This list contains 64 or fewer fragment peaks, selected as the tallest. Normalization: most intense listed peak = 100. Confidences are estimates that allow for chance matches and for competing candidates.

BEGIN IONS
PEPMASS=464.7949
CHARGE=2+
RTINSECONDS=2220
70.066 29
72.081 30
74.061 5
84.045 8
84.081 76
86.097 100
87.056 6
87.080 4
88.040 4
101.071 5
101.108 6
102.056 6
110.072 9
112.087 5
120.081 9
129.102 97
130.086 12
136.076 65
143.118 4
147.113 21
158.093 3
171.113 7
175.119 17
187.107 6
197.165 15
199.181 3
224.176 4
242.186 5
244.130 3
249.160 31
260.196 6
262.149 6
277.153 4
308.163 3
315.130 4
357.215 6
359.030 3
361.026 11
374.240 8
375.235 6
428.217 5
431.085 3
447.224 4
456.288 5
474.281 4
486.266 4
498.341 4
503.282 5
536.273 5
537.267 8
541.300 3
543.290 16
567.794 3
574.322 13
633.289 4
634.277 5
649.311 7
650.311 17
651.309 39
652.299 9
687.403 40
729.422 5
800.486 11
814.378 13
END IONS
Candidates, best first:
1) KILAENLK (secure, 99%)
Elemental formula: C42H77N11O12
Theoretical neutral mass: 927.5753 Da
Precursor error: -0.1 ppm
Cleavages seen: 7 of 7
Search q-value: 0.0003
Protein: Large ribosomal subunit protein bL9 (rplI, D8DYP3)
Residues: 45-52
Protein's organism: Segatella baroniae
Residues the ladder does not order: none
Ion assignments: 84.045 -> immonium E-H2O | 84.081 -> immonium K-NH3 | 86.097 -> immonium L/I | 87.056 -> immonium N | 101.108 -> a1 | 102.056 -> immonium E | 129.102 -> y1-H2O | 130.086 -> y1-NH3 | 147.113 -> y1 | 224.176 -> b2-H2O | 242.186 -> b2 | 260.196 -> y2 | 315.130 -> int AEN | 357.215 -> y3-NH3 | 374.240 -> y3 | 428.217 -> int LAEN | 503.282 -> y4 | 574.322 -> y5 | 687.403 -> y6 | 800.486 -> y7

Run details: Origin (species): Segatella baroniae B14. Experimental condition: strain: B14; material: cells; medium: M2-B. The digestion used trypsin. Acquisition details: instrument Q Exactive HF, fragmentation HCD.